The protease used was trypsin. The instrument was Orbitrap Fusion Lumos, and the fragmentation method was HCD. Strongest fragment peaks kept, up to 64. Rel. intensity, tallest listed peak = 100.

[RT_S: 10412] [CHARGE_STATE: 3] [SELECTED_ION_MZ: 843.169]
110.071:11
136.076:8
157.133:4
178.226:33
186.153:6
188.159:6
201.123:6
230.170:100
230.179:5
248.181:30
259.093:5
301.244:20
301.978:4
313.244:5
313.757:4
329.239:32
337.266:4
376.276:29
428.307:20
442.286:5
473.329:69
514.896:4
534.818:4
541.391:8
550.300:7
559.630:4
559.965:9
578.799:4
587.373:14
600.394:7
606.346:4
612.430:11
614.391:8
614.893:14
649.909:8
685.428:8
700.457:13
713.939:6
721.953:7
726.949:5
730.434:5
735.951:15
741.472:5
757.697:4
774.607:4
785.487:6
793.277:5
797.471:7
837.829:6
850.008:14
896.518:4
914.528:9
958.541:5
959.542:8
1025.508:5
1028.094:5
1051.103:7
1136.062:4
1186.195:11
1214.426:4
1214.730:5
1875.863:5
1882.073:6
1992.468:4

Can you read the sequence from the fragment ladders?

Since the precursor at m/z 843.169 has charge 3+, its neutral mass is 2526.485 Da.

y series (read from the C-terminus; start 19.018, water plus a proton):
y1 376.276: +357.258 = K(+229.16)
y2 473.329: +97.053 = P
y3 587.373: +114.044 = N
y4 700.457: +113.084 = L/I
y6 958.541: +258.084 = maybe E + E
Remaining mass between the last y ion and MH+: 1568.95 = a gap of unknown composition

Reading the b ions from the N-terminus, with a proton (1.007) as the start:
b1 329.239: +328.232 = V with the terminal +229.16
b2 428.307: +99.068 = V
b3 541.391: +113.084 = L/I
b4 612.430: +71.039 = A
b5 741.472: +129.042 = E

Across the two ladders, b 741.472 to the complement of y 958.541: 828.49 = a gap of unknown composition

Putting the steps together: (tmt)-VVLAE{828.49}{258.084}LNPK(tmt). This is not a full sequence. I and L are not distinguished.

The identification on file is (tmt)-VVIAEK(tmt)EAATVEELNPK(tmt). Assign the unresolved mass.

828.49: K(tmt)EAATV, 828.491 by calculation
258.084: EE, 258.085 by calculation
Total: 2526.488 Da calculated, 2526.485 Da from the precursor.

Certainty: confident
Peaks accounted for: int. TV (201.123) | tag ion (230.170) | int. EE (259.093) | a1 (301.244) | b1 (329.239) | y1 (376.276) | b2 (428.307) | y2 (473.329) | b3 (541.391) | y3 (587.373) | y9-H2O^2+ (606.346) | b4 (612.430) | b7^2+ (614.391) | b8^2+ (649.909) | b9^2+ (685.428) | y4 (700.457) | b10-H2O^2+ (726.949) | b10^2+ (735.951) | b5 (741.472) | b11^2+ (785.487) | b12^2+ (850.008) | b13^2+ (914.528) | y6 (958.541) | b15^2+ (1028.094)